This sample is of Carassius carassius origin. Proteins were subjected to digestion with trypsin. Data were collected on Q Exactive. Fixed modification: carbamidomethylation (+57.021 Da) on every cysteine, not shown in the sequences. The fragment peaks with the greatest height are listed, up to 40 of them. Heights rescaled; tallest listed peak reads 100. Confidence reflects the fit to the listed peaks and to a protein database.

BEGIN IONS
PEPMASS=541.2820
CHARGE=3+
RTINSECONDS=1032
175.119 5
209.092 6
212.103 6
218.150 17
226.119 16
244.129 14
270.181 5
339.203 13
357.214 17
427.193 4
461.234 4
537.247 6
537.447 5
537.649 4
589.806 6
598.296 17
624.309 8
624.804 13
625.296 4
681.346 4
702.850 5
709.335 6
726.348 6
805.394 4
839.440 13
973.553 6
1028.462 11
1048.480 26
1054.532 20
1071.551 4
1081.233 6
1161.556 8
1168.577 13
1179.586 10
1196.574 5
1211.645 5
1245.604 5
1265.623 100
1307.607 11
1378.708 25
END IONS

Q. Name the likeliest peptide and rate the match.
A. DKLPNSQLQHQDAK, near certain

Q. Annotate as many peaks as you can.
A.
- internal-PN, 212.103
- y2, 218.150
- b2-H2O, 226.119
- b2, 244.129
- b3-H2O, 339.203
- b3, 357.214
- internal-PNSQ, 427.193
- y4, 461.234
- y5, 598.296
- y11-H2O++, 624.309
- y11-NH3++, 624.804
- y12-NH3++, 681.346
- b12++, 702.850
- y6-NH3, 709.335
- y6, 726.348
- y7, 839.440
- y9, 1054.532
- y10, 1168.577
- y11, 1265.623
- y12, 1378.708

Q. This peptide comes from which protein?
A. Ribosomal protein S6 kinase (LOC113117216, A0A6P6R6T3, Carassius auratus), residues 701 to 714; number of other genes with the same peptide: 1.

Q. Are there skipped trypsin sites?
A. 1 in total, after K2.

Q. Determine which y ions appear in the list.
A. y2, y4, y5, y6, y7, y9, y10, y11 and y12.